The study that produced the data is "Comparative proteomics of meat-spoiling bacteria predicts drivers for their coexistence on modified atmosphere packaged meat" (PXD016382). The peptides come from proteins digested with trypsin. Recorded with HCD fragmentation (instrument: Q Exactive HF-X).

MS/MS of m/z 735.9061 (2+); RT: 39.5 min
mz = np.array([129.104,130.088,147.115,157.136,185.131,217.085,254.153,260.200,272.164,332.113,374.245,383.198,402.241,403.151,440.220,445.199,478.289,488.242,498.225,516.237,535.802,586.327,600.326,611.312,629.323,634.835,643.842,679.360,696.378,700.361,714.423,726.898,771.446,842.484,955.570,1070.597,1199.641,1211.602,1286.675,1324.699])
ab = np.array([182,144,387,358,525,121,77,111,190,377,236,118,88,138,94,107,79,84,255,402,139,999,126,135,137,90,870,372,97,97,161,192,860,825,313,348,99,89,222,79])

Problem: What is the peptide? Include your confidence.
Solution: LASEDLAGKPDNIK (prob. 99%)

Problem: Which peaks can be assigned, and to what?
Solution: {"y1-H2O": 129.104, "y1-NH3": 130.088, "y1": 147.115, "a2": 157.136, "b2": 185.131, "internal SE": 217.085, "b3-H2O": 254.153, "y2": 260.200, "b3": 272.164, "internal SED": 332.113, "y3": 374.245, "b4-H2O": 383.198, "internal ASED": 403.151, "internal PDNI": 440.220, "internal SEDL": 445.199, "y9 2+": 478.289, "a5": 488.242, "b5-H2O": 498.225, "b5": 516.237, "y10 2+": 535.802, "y5": 586.327, "y11 2+": 600.326, "b6-H2O": 611.312, "b6": 629.323, "y12-H2O 2+": 634.835, "y12 2+": 643.842, "y13 2+": 679.360, "b7": 700.361, "y6": 714.423, "precursor-H2O 2+": 726.898, "y7": 771.446, "y8": 842.484, "y9": 955.570, "y10": 1070.597, "y11": 1199.641, "b12": 1211.602, "y12": 1286.675, "b13": 1324.699}

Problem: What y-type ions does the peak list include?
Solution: y1, y2, y3, y5, y6, y7, y8, y9, y10, y11, y12 and y13.

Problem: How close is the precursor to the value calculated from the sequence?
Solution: From the calculated m/z, 735.8936, an error of +17.0 ppm follows.